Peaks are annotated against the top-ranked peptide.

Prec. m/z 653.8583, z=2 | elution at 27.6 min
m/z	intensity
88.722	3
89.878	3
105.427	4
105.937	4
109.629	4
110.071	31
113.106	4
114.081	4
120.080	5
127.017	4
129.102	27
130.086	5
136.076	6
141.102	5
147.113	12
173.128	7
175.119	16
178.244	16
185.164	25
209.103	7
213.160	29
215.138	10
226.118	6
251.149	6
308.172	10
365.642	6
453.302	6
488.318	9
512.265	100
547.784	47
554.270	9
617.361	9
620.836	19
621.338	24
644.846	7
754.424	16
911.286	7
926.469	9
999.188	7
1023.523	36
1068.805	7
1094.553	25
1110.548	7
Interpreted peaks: {"175.119": "y1", "488.318": "y4", "617.361": "y5", "754.424": "y6", "926.469": "y8", "1023.523": "y9", "512.265": "y9++", "1094.553": "y10", "547.784": "y10++", "213.160": "b2", "185.164": "a2", "215.138": "internal-LT", "226.118": "internal-APG", "110.071": "immonium H"}
Best candidate: VIAPGDHELTVR
Reliability: almost certain
Molecular formula: C57H95N17O18; Error: -1.6 ppm; Bonds covered: 7 of 11; Species: Prevotella intermedia; Precursor neutral mass: 1305.702 Da; Termini: one end was not made by the enzyme; Residues the ladder does not order: V1-I2, G5-D6, L9-V11

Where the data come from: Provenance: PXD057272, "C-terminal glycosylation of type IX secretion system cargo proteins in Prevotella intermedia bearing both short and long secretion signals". Organism(s): Prevotella intermedia ATCC 25611 = DSM 20706. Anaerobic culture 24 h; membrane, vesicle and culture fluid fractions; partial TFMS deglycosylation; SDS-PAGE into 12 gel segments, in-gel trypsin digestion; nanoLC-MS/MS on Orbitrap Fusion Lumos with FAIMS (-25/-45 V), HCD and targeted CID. Conditions of this sample: strain: ATCC 25611; medium: brain-heart infusion and tryptic soy broth with hemin, vitamin K and cysteine; time: 24 h growth. Protease used: trypsin. Acquisition was done on Orbitrap Fusion Lumos.